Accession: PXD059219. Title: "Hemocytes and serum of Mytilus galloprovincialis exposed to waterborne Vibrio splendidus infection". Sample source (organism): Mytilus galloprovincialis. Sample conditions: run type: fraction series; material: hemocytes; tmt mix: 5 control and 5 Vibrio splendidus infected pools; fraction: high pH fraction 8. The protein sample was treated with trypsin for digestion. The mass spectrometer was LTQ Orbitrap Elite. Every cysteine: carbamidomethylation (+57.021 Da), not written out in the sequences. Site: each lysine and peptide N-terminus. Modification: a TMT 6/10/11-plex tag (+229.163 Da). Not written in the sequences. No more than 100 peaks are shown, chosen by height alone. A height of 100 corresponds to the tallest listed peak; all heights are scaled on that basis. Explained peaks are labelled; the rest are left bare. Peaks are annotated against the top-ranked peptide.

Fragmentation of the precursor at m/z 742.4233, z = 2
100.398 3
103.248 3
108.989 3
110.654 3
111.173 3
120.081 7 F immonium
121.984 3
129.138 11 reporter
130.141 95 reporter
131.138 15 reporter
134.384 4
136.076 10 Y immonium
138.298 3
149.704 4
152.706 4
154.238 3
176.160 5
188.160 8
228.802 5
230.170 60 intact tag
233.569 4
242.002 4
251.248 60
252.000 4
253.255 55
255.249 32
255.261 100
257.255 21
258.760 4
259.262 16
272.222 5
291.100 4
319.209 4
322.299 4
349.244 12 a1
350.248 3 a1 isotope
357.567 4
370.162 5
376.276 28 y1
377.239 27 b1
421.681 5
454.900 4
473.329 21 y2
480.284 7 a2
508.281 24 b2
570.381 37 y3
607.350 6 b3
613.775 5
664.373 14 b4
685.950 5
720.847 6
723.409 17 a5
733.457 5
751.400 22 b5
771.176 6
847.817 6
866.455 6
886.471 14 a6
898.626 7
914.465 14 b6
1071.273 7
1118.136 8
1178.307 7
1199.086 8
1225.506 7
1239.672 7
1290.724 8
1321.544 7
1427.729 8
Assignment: FMVGSYPPK
P(correct): 0.99
PTMs: only the fixed ones
Formula: C65[13C]8H112N12[15N]2O16S
Mass error: +0.7 ppm
Cleavages seen: 8 of 8
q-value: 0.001
Precursor neutral mass: 1482.832 Da
Stretches of unproven order: none